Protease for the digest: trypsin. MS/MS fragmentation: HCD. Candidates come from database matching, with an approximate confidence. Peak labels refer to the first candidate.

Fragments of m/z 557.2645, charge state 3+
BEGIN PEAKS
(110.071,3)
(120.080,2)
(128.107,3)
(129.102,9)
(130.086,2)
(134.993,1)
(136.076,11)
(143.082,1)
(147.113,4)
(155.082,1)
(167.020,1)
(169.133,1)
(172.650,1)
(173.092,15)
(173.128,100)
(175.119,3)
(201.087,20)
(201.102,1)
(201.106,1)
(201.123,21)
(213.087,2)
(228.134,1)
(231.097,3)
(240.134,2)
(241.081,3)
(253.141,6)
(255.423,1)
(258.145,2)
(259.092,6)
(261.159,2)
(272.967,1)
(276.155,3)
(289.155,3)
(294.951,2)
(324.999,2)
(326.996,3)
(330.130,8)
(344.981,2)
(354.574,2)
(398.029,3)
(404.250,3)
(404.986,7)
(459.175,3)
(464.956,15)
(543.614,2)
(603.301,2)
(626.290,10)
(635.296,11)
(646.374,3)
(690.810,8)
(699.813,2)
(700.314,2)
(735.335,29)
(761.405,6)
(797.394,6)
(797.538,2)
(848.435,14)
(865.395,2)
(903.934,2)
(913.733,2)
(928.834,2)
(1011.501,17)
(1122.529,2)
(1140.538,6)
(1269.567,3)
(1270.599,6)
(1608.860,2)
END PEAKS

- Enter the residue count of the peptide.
  Peptide length = 14 residues.

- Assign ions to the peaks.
  - 147.113: y1
- 276.155: y2
- 404.250: y3
- 646.374: y5
- 761.405: y6
- 848.435: y7
- 1011.501: y8
- 1140.538: y9
- 635.296: y10(2+)
- 699.813: y11(2+)
- 735.335: y12(2+)
- 201.123: b2
- 129.102: y1-H2O
- 130.086: y1-NH3
- 258.145: y2-H2O
- 1122.529: y9-H2O
- 626.290: y10-H2O(2+)
- 690.810: y11-H2O(2+)
- 173.128: a2
- 173.092: internal AE-CO
- 201.087: internal AE
- 231.097: internal EE-CO
- 241.081: internal EE-H2O
- 259.092: internal EE
- 330.130: internal AEE
- 459.175: internal AEEQ[+0.9840]
- 136.076: immonium Y
- 700.314: y11(2+) iso1

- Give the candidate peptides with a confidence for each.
  #1 SIAEEQ[+0.9840]YSDLEKEK (confidence 99%)

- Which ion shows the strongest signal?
  The peak at m/z 173.128 is a2: the first 2 residues (SI), charge 1+, minus CO.